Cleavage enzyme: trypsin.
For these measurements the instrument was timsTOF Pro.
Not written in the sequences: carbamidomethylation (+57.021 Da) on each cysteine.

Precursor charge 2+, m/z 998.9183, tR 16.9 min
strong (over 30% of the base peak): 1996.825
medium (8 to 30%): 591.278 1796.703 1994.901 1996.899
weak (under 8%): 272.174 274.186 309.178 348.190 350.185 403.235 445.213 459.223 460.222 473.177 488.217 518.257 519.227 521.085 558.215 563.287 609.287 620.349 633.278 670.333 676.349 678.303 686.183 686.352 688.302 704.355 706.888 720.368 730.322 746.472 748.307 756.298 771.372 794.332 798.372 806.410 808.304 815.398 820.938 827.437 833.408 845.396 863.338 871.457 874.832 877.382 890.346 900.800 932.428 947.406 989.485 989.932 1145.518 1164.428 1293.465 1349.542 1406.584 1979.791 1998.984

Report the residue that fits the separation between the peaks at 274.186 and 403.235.
Taking the difference yields 129.049, in agreement with glutamate (E), residue mass 129.043.

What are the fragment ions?
1996.83 (prec); 1796.70 (y15); 591.28 (b5); 1293.47 (y11); 1164.43 (y10); 704.36 (b6); 748.31 (y6); 863.34 (y7); 686.35 (b6-H2O); 815.40 (b7-H2O); 833.41 (b7); 633.28 (y5); 890.35 (y15-NH3++); 518.26 (y4); 403.24 (y3); 274.19 (y2); 348.19 (b3); 445.21 (b4-NH3)

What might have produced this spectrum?
TVFNELEDDADDDDEVR [0.99]

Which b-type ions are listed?
b3, b5, b6 and b7.

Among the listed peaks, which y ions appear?
y2, y3, y4, y5, y6, y7, y10, y11 and y15.